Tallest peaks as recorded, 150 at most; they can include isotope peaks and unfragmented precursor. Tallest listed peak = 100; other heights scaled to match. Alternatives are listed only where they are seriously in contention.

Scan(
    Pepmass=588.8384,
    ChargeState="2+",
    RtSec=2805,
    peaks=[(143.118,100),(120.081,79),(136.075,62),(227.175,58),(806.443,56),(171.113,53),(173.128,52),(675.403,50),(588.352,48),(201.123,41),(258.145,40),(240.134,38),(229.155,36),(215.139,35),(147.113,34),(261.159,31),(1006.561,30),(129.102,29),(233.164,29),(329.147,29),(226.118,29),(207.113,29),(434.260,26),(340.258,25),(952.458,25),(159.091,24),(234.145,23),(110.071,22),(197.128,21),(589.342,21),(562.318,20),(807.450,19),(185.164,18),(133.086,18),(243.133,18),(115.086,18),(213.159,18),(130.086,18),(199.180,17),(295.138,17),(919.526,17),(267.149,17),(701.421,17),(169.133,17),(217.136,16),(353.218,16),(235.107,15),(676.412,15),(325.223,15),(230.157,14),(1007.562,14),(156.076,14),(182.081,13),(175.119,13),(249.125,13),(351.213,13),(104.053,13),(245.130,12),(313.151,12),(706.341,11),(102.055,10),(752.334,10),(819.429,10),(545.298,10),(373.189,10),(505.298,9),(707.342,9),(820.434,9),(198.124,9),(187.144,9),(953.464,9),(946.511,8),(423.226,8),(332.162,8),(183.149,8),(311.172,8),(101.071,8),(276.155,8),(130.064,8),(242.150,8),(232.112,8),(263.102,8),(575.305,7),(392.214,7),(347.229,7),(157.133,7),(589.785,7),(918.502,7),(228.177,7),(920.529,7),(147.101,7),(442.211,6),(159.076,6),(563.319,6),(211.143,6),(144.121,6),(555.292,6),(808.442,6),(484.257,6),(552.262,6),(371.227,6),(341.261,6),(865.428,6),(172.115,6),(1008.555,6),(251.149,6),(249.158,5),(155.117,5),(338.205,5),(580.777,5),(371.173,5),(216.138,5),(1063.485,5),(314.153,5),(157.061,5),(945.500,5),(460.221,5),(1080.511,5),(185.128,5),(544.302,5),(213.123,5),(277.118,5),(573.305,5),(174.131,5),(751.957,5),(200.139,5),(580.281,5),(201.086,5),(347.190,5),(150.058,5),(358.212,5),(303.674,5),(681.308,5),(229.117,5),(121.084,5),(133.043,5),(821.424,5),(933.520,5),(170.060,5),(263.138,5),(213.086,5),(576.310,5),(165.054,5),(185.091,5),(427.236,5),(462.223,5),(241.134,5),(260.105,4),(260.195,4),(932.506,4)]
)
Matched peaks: y1+ at 147.113, y2+ at 234.145, y3+ at 347.229, y4+ at 434.260, y5+ at 562.318, y6+ at 675.403, y6++ at 338.205, y7+ at 806.443, y8+ at 919.526, y9+ at 1006.561, b2+ at 171.113, b3+ at 258.145, b4+ at 371.227, y1-H2O+ at 129.102, y1-NH3+ at 130.086, b3-H2O+ at 240.134, b4-H2O+ at 353.218, b5-H2O+ at 484.257, a2+ at 143.118, internal SLM-H2O at 314.153, internal SLM at 332.162, internal MLQ at 373.189, internal MLQS at 460.221, imm Q at 101.071, imm M at 104.053, a2+ isotope at 144.121, b2+ isotope at 172.115, b3-H2O+ isotope at 241.134, y5+ isotope at 563.319, y6+ isotope at 676.412, y7+ isotope at 807.450, y8+ isotope at 920.529, y9+ isotope at 1007.562
Assignment: GLSLMLQSISK [99%]
Mods: none
Chemical formula: C51H93N13O16S
Share of listed intensity explained: 32%
Backbone bonds with an ion: 9 of 10
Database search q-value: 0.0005
Observed mass: 1175.662 Da
Order not shown by the fragments: G1-L2

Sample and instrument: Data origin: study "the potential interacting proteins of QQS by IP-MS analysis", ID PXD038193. The sample is from Arabidopsis thaliana. Conditions of this sample: material: anthers; time: flower stage 12-15; genotype: QQS overexpression (35S:QQS-Flag); extract: anti-FLAG immunoprecipitation. The proteins had been digested by trypsin. The fragmentation method was HCD, and the measurements were made on LTQ.